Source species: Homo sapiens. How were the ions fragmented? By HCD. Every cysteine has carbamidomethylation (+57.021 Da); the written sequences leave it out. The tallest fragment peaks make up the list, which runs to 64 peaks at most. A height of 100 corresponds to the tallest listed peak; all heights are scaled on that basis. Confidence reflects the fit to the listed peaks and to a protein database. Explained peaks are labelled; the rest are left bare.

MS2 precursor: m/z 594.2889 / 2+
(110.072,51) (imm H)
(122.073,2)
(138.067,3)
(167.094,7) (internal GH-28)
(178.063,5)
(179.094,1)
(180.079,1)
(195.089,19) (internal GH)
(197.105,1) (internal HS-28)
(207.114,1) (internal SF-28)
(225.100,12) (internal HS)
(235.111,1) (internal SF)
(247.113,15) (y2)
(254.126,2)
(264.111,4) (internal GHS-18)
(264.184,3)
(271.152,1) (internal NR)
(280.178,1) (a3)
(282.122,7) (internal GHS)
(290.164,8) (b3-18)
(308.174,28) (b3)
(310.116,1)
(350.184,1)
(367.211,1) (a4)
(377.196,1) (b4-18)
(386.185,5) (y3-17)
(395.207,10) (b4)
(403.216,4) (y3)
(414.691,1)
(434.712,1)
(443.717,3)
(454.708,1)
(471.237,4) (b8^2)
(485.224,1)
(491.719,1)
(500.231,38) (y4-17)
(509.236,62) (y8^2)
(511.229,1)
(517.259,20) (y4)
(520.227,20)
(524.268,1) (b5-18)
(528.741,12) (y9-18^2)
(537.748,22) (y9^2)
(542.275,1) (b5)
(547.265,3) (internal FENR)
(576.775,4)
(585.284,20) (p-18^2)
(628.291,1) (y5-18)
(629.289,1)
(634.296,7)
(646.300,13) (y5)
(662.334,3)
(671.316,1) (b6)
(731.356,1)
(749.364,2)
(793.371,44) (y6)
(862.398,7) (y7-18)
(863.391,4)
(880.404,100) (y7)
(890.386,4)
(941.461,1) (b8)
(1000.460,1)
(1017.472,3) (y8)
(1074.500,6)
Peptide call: IGHSFENRPM
Certainty: firm
Lower-ranked matches: none found
Mods: none | Calculated mass: 1186.5553 Da | Explained intensity: 87% | Backbone bonds with an ion: 8 of 9 | Protein match: Carboxypeptidase A4 (CPA4, Q9UI42) | Protein positions: 149-158